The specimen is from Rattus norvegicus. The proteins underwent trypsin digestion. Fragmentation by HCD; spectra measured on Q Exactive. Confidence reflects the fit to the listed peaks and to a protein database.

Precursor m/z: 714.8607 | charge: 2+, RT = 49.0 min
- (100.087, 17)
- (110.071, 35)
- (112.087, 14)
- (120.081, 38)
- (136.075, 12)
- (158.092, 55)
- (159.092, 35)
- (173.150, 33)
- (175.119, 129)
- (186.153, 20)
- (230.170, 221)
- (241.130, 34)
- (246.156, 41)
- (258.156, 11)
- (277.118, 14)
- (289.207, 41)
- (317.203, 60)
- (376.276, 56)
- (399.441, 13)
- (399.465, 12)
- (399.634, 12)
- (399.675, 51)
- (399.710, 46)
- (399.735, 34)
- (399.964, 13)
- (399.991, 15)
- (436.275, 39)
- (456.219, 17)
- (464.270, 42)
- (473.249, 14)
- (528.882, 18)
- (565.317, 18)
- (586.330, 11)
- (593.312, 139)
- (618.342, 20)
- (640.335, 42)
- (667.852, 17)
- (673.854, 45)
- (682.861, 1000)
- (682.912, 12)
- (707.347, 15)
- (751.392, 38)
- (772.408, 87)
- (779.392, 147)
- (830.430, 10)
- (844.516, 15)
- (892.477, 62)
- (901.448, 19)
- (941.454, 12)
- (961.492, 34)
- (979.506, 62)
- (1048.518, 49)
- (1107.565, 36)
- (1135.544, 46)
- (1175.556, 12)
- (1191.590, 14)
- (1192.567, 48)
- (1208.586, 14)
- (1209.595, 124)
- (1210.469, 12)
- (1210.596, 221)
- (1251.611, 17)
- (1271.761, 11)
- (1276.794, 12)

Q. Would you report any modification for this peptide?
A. Yes, namely a TMT 6/10/11-plex tag on the N-terminus and oxidation on M8.

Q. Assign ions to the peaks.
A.
175.119 → y1 +R
317.203 → b1 +[TMT6plex]-S
464.270 → b2 +F
593.312 → b3 +E
779.392 → b4 +W
892.477 → b5 +L
979.506 → b6 +S
1107.565 → b7 +Q
158.092 → y1-NH3
258.156 → y2-CH4SO
473.249 → y4-CH4SO
586.330 → y5-CH4SO
772.408 → y6-CH4SO
901.448 → y7-CH4SO
1048.518 → y8-CH4SO
961.492 → b6-H2O
289.207 → a1
436.275 → a2
565.317 → a3
751.392 → a4
682.861 → parent-CH4SO 2+
112.087 → imm. R-NH3
120.081 → imm. F
159.092 → imm. W
230.170 → cleaved tag

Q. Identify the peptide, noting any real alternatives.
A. [TMT6plex]-SFEWLSQM[Oxidation]R (confidence 0.99)

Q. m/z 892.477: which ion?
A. The identity of the m/z 892.477 peak is b5: the first 5 residues (SFEWL), charge 1+.